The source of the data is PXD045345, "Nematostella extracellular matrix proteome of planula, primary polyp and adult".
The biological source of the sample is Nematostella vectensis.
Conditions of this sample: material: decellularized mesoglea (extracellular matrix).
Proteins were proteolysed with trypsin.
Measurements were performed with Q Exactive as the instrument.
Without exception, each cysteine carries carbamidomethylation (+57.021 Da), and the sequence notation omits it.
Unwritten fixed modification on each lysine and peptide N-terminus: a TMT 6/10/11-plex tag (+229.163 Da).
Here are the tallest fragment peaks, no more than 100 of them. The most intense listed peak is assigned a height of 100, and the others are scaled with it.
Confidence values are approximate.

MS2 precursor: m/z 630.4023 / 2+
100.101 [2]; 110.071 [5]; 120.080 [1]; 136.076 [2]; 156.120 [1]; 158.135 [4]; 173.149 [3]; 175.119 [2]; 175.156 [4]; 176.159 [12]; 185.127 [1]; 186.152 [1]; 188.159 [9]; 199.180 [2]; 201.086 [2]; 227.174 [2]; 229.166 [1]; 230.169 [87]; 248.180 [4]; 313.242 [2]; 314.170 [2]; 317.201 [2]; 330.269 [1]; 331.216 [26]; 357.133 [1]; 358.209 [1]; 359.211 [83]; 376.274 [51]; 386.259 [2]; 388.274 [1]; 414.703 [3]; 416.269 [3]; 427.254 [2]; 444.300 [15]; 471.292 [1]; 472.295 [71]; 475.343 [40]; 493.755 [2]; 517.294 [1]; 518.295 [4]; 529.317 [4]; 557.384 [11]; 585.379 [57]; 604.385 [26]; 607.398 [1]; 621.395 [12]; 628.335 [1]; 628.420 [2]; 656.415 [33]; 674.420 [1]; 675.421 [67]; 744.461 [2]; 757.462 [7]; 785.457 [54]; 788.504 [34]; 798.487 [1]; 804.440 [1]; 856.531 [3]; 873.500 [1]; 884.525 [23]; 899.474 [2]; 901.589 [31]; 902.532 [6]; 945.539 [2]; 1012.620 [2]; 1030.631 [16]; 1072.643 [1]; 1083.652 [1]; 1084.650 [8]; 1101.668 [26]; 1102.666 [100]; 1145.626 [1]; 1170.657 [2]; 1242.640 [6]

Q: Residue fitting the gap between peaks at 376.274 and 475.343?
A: Measured gap 99.069 versus residue mass 99.068: a match to valine (V).

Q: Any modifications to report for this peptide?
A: The answer is no.

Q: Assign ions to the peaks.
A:
ion	m/z
y(1)	376.274
y(2)	475.343
y(3)	604.385
y(4)	675.421
y(5)	788.504
y(6)	901.589
b(1)	359.211
b(2)	472.295
b(3)	585.379
b(4)	656.415
b(5)	785.457
b(6)	884.525
a(1)	331.216
a(2)	444.300
a(3)	557.384
a(4)	628.420
a(5)	757.462
a(6)	856.531
parent-H2O^2	621.395
int. IA	185.127
int. LI-CO	199.180
int. AE	201.086
int. LI	227.174
int. IAE	314.170
int. LIAE	427.254
cleaved tag	230.169

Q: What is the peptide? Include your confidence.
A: ELIAEVK, probability 90%; ELLAEVK, probability 5%

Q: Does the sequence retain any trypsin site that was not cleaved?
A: Zero.

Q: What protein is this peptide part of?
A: Band 7 domain-containing protein (NEMVEDRAFT_v1g189130, A7SF43), residues 281 to 287 (shared; other genes: 1).

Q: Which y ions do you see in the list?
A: y1, y2, y3, y4, y5 and y6.

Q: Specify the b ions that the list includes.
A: b1, b2, b3, b4, b5 and b6.